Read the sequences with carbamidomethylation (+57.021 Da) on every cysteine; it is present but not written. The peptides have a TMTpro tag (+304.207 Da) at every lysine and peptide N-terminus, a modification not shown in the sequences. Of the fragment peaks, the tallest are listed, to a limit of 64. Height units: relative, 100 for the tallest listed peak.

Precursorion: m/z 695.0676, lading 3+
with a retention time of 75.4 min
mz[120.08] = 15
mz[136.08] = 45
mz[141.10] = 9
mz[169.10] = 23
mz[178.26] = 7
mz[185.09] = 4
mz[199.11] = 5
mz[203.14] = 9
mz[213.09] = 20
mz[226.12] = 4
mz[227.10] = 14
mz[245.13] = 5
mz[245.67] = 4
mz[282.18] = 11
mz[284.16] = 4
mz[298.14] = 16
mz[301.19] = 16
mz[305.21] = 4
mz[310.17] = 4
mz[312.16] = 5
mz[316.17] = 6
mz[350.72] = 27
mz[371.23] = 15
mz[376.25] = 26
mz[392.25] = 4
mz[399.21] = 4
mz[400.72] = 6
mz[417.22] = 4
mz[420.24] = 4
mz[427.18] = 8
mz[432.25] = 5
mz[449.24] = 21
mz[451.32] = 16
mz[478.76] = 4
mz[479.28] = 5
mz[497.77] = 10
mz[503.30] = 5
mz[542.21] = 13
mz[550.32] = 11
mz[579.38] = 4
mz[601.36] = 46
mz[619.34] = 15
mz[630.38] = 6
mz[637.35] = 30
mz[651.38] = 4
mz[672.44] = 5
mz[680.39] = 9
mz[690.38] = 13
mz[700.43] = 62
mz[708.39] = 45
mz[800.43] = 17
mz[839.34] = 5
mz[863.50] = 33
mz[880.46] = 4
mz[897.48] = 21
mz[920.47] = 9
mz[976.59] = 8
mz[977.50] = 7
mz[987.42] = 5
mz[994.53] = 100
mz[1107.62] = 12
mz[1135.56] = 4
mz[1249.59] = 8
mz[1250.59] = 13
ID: APQVYILPPPAEQLSR
Certainty: 99%
Mods: only the fixed ones | Formula: C90[13C]7H156N22[15N]2O26 | Monoisotopic mass: 2082.1798 Da | Mass error: +0.6 ppm | Neutral mass: 2082.181 Da | Order not shown by the fragments: P2-Q3, P10-E12, Q13-R16
Ion assignments: imm(Y) at 136.08; internal-PA-CO at 141.10; internal-PA at 169.10; internal-PQ at 226.12; internal-PAE at 298.14; intact tag at 305.21; b1 at 376.25; y7 2+ at 400.72; y8 2+ at 449.24; y9 2+ at 497.77; y4 at 503.30; b3 at 601.36; a4 at 672.44; b4 at 700.43; y7 at 800.43; b5 at 863.50; y8-NH3 at 880.46; y8 at 897.48; y9-NH3 at 977.50; y9 at 994.53; y10 at 1107.62

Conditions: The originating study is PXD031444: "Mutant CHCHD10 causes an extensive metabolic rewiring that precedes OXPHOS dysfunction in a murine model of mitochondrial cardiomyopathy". This sample is of Mus musculus origin. Experimental condition: material: heart. Digestion: trypsin. The instrument was Orbitrap Fusion Lumos, and the fragmentation method was HCD.